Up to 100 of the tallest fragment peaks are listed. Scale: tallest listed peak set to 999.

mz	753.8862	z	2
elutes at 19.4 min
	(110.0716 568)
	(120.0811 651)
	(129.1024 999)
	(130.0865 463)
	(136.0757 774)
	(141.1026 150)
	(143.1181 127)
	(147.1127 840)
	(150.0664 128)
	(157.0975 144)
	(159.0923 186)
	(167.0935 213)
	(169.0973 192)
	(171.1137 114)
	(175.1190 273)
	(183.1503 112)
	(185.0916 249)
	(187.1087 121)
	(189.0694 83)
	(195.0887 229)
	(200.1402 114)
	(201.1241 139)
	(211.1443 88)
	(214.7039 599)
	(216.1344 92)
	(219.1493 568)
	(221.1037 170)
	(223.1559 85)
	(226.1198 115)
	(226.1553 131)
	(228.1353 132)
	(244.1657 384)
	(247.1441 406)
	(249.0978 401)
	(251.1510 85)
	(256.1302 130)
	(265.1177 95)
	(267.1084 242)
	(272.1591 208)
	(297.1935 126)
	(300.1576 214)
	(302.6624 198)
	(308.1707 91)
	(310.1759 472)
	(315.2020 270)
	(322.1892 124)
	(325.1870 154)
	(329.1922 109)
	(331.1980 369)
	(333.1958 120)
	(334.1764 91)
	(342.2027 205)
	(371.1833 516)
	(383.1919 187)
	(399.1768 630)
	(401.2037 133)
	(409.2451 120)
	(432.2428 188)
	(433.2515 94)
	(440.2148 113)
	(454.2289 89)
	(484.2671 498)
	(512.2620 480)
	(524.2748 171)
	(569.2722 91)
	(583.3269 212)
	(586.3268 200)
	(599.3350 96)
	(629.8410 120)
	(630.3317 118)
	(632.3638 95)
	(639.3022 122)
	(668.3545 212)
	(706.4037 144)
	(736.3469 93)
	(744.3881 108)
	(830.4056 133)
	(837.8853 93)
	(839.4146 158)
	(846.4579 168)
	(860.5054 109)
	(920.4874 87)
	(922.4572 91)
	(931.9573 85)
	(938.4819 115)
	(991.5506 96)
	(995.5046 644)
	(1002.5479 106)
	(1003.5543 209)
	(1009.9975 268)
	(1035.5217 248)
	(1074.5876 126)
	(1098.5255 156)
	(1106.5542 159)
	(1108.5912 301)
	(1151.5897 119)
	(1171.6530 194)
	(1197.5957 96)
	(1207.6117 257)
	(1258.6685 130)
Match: GFGHIGVTVDDVYK
ID confidence: very high, 99%
Mods: none | Chemical formula: C69H103N17O21 | Calculated mass: 1505.7514 Da | Backbone bonds with an ion: 9 of 13 | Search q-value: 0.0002 | Source protein: Lactoylglutathione lyase (LOC100825073, I1IWE9) | Protein positions: 172-185 | Taxon: Brachypodium distachyon | Neutral mass: 1505.758 Da | Residues the ladder does not order: G1-H4, T8-V9
Labelled peaks: y1-H2O (129.1024), y1 (147.1127), immonium Y (136.0757), immonium F (120.0811), y9 (995.5046), b4 (399.1768), immonium H (110.0716), a4 (371.1833), a5 (484.2671), b5 (512.2620), y2 (310.1759), y1-NH3 (130.0865), y10 (1108.5912), b7 (668.3545), y4 (524.2748), y7 (839.4146), b11 (1098.5255), y5 (639.3022), y3 (409.2451), y8 (938.4819), b12 (1197.5957), internal GHI (308.1707)
Likely interfering peptide: FVSPAGVDVTVTPSK [z=2] - b2 (247.1441), y3 (331.1980), b3 (334.1764), y4 (432.2428), y6 (632.3638), y8 (846.4579), y10 (1002.5479)

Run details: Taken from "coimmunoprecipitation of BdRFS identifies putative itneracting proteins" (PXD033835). Derived from Brachypodium distachyon. Protease for the digest: trypsin. Instrument: Q Exactive HF, HCD.